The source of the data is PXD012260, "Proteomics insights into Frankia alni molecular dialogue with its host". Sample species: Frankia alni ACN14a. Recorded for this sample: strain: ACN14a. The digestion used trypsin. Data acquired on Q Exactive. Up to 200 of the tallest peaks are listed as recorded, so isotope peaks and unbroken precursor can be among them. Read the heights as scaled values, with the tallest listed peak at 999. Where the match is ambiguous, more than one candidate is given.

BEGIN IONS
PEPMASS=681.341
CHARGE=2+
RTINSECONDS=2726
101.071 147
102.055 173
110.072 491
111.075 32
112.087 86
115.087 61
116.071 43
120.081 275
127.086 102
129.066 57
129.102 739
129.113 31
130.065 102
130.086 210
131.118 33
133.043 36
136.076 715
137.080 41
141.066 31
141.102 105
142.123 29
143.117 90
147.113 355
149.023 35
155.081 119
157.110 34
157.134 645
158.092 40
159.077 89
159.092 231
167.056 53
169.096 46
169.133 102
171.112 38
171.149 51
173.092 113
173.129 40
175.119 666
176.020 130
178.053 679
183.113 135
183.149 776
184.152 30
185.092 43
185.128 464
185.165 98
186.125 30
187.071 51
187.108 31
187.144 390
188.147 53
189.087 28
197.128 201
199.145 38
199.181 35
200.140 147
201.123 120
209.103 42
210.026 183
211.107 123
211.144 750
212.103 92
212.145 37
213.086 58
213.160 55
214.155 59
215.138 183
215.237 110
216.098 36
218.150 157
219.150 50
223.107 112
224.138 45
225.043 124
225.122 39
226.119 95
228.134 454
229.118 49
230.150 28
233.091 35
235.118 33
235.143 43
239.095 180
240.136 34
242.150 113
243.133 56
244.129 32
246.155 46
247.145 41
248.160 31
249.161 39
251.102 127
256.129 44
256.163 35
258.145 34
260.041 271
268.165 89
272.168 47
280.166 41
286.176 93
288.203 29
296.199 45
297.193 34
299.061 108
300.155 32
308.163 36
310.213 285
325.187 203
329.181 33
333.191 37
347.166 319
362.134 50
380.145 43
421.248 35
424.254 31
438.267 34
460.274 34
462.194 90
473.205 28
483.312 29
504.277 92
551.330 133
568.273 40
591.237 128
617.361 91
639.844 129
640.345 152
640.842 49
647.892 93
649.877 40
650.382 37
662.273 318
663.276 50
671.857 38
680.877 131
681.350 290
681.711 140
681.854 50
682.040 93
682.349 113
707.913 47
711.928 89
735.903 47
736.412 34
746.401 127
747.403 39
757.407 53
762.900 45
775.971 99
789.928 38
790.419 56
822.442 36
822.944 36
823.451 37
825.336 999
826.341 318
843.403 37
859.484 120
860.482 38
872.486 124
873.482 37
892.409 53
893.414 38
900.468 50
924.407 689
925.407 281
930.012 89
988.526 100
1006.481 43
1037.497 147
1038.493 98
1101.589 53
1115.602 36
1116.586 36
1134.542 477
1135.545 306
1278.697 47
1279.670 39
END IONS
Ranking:
#1 INPLVYAEDGDR, near certain, 99%
PTMs: none | Molecular formula: C59H92N16O21 | Matched intensity: 32% | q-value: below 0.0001 | Taxon: Frankia alni | Measured neutral mass: 1360.667 Da | Residues whose order the peaks leave open: I1-N2, G10-D11
Ions assigned:
175.119 y1
347.166 y3
462.194 y4
591.237 y5
662.273 y6
825.336 y7
924.407 y8
1037.497 y9
1134.542 y10
228.134 b2
325.187 b3
438.267 b4
157.110 y1-H2O
158.092 y1-NH3
211.107 b2-NH3
308.163 b3-NH3
421.248 b4-NH3
200.140 a2
297.193 a3
310.213 int. PLV
424.254 int. NPLV
102.055 imm. E
112.087 imm. R-NH3
129.113 imm. R
136.076 imm. Y
137.080 imm. Y isotope
663.276 y6 isotope
826.341 y7 isotope
925.407 y8 isotope
1038.493 y9 isotope
1135.545 y10 isotope